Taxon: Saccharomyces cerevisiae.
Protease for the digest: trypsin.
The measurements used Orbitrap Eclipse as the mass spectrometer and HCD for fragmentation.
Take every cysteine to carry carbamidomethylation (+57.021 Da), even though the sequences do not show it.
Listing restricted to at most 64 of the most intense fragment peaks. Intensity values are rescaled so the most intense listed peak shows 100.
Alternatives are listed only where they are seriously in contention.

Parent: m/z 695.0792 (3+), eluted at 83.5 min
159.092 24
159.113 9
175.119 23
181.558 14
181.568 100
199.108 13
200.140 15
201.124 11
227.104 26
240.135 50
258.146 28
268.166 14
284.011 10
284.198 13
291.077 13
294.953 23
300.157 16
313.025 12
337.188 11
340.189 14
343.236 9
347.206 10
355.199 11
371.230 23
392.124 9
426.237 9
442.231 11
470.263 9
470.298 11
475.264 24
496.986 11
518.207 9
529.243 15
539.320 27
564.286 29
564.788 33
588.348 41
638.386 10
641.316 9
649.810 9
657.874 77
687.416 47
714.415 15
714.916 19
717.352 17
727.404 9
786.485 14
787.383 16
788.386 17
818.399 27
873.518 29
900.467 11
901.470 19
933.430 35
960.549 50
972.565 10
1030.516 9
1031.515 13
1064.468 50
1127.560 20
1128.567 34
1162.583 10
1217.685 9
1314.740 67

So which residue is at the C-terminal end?
R = arginine.

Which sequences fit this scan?
#1 GSILVSVIPSK[Acetyl]SSVVLQATR: 99%

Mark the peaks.
175.119: y1+, 347.206: y3+, 475.264: y4+, 588.348: y5+, 687.416: y6+, 786.485: y7+, 873.518: y8+, 960.549: y9+, 1217.685: y11+, 1314.740: y12+, 657.874: y12++, 714.415: y13++, 258.146: b3+, 371.230: b4+, 470.298: b5+, 240.135: b3-H2O+, 539.320: b6-H2O+, 638.386: b7-H2O+, 343.236: a4+, 201.124: internal-SI, 337.188: internal-PSK[Acetyl]-H2O, 355.199: internal-PSK[Acetyl], 442.231: internal-PSK[Acetyl]S, 714.916: y13++ M+1